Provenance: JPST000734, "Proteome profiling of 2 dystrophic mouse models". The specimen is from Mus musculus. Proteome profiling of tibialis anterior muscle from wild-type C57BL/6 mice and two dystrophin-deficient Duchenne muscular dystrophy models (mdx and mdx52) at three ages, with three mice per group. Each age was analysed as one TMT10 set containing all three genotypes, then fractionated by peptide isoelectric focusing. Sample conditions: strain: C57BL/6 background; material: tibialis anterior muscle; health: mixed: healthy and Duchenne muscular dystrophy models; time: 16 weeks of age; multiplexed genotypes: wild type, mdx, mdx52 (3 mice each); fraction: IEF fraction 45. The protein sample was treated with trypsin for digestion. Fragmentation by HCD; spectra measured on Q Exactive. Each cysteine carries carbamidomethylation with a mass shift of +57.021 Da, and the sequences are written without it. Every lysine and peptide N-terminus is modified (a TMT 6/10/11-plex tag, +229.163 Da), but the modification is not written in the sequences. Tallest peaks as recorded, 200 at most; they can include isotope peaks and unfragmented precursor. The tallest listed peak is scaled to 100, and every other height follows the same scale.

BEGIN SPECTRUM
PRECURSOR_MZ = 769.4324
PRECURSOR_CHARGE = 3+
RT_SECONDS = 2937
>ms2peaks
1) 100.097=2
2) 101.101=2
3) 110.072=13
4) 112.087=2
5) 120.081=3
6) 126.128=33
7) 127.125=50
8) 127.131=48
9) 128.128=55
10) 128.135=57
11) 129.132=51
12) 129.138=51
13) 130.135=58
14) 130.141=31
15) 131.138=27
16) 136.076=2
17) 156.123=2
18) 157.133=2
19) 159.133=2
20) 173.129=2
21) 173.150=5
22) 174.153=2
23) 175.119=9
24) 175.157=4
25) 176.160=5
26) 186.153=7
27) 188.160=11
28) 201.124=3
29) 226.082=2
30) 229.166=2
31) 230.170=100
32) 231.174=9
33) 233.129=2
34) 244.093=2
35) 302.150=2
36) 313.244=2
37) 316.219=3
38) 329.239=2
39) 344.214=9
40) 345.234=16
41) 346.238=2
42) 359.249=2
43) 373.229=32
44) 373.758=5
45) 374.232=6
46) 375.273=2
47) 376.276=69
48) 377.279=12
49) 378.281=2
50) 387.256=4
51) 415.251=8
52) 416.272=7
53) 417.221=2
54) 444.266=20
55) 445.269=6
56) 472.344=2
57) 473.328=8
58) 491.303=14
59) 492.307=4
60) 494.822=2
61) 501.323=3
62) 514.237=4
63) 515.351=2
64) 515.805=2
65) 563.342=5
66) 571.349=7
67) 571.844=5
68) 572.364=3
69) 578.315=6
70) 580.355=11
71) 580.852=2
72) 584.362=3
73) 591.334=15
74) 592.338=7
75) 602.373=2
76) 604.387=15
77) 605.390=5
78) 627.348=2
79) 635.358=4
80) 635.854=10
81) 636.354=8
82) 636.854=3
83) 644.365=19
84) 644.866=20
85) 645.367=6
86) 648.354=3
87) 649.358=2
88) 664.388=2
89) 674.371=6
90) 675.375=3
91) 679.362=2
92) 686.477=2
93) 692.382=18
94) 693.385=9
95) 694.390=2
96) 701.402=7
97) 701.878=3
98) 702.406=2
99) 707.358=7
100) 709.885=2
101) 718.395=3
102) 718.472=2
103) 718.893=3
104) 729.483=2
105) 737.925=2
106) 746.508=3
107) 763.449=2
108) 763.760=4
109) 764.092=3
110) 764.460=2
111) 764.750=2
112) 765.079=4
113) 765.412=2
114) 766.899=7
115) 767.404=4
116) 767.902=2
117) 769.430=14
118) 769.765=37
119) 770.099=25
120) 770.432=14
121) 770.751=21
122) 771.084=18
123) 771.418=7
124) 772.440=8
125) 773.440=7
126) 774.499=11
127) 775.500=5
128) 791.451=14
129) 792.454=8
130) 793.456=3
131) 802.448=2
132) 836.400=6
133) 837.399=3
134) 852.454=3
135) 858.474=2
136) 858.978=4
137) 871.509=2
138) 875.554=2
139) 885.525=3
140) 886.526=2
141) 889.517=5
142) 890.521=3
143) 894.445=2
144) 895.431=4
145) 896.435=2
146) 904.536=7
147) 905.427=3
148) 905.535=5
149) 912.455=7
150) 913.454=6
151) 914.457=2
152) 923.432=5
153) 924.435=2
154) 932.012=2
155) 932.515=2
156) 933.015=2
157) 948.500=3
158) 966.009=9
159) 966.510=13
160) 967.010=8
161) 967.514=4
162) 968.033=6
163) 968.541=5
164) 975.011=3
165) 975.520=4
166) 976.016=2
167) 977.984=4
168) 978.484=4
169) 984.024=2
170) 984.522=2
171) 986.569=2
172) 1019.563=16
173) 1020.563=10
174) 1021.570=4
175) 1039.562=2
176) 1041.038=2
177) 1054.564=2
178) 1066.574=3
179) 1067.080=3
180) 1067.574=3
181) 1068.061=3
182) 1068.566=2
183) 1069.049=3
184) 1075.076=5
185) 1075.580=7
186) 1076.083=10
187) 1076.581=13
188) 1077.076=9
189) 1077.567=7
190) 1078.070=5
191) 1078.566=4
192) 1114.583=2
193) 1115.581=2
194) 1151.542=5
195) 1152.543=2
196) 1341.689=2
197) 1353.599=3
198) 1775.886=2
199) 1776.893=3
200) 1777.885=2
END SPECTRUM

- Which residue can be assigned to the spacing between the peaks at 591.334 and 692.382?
  Difference 101.048, in line with threonine (T) (residue mass 101.048).

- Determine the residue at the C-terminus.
  It is lysine (K).

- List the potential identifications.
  {"E[Methyl]AFTVIDQNRDGIIDK": "90%"}

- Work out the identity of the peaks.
  376.276,y1+
491.303,y2+
604.387,y3+
774.499,y5+
889.517,y6+
644.365,y9++
701.878,y10++
858.474,y13++
932.012,y14++
373.229,b1+
444.266,b2+
591.334,b3+
692.382,b4+
791.451,b5+
904.536,b6+
1019.563,b7+
766.899,b11++
966.009,b15++
359.249,y1-NH3+
871.509,y6-H2O+
635.358,y9-H2O++
635.854,y9-NH3++
674.371,b4-H2O+
345.234,a1+
416.272,a2+
563.342,a3+
664.388,a4+
763.760,prec-NH3+++
769.430,prec+++
173.129,internal TV-CO
201.124,internal TV
244.093,internal DQ
514.237,internal DQNR
112.087,imm R-NH3
120.081,imm F
230.170,intact tag
126.128,reporter
127.125,reporter
127.131,reporter
128.128,reporter
128.135,reporter
129.132,reporter
129.138,reporter
130.135,reporter
130.141,reporter
131.138,reporter
231.174,intact tag 13C
346.238,a1+ 13C
374.232,b1+ 13C
377.279,y1+ 13C
378.281,y1+ 13C2
445.269,b2+ 13C
492.307,y2+ 13C
592.338,b3+ 13C
605.390,y3+ 13C
636.354,y9-NH3++ 13C
636.854,y9-NH3++ 13C2
644.866,y9++ 13C
645.367,y9++ 13C2
675.375,b4-H2O+ 13C
693.385,b4+ 13C
694.390,b4+ 13C2
764.092,prec-NH3+++ 13C
767.404,b11++ 13C
767.902,b11++ 13C2
769.765,prec+++ 13C
770.099,prec+++ 13C2
770.432,prec+++ 13C3
775.500,y5+ 13C
792.454,b5+ 13C
793.456,b5+ 13C2
858.978,y13++ 13C
890.521,y6+ 13C
905.535,b6+ 13C
932.515,y14++ 13C
933.015,y14++ 13C2
966.510,b15++ 13C
967.010,b15++ 13C2
967.514,b15++ 13C3
1020.563,b7+ 13C
1021.570,b7+ 13C2

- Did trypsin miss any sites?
  1 left uncut: after R10.

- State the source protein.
  Myosin regulatory light chain 11 (Myl11, P97457), residues 32 to 47; number of other genes with the same peptide: 1.